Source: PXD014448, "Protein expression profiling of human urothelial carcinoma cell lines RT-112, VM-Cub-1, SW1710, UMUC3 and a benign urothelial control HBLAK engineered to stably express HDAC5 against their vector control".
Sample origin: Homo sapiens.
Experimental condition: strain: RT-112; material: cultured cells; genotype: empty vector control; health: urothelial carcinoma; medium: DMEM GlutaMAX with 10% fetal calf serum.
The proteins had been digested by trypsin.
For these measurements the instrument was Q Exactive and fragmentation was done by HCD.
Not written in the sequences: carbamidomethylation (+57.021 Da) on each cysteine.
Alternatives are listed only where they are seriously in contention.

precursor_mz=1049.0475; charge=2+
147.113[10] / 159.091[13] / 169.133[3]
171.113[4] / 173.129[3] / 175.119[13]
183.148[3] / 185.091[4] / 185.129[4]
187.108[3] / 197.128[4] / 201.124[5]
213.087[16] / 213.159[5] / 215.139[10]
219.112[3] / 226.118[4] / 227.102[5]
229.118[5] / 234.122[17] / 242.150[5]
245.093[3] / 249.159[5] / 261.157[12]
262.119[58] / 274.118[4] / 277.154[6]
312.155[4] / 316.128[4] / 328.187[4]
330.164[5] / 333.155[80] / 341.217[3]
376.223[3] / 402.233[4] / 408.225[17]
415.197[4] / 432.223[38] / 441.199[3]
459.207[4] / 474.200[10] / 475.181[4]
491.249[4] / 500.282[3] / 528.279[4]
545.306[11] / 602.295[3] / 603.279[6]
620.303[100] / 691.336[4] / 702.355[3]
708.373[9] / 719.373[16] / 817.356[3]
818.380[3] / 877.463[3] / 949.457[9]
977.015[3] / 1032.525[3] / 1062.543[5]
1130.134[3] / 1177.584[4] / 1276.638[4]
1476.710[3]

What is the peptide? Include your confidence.
NFAVIYLVDITEVPDFNK - 99%

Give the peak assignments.
147.113 (y1) | 169.133 (int VP-CO) | 171.113 (int AV) | 185.091 (int PD-CO) | 197.128 (int VP) | 201.124 (int DI-CO) | 213.087 (int PD) | 213.159 (int VI) | 215.139 (int IT) | 219.112 (int FA) | 229.118 (int DI) | 234.122 (a2) | 245.093 (b2-NH3) | 249.159 (int IY-CO) | 261.157 (y2) | 262.119 (b2) | 277.154 (int IY) | 312.155 (int VPD) | 316.128 (b3-NH3) | 328.187 (int LVD) | 330.164 (int DIT) | 333.155 (b3) | 376.223 (int VIY) | 408.225 (y3) | 415.197 (b4-NH3) | 432.223 (b4) | 441.199 (int EVPD) | 459.207 (int DITE) | 474.200 (int PDFN) | 491.249 (int YLVD) | 528.279 (b5-NH3) | 545.306 (b5) | 602.295 (y5-H2O) | 603.279 (y5-NH3) | 620.303 (y5) | 691.336 (b6-NH3) | 702.355 (y6-NH3) | 708.373 (b6) | 719.373 (y6) | 949.457 (y8) | 1062.543 (y9) | 1177.584 (y10) | 1276.638 (y11)

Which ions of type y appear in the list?
y1, y2, y3, y5, y6, y8, y9, y10 and y11.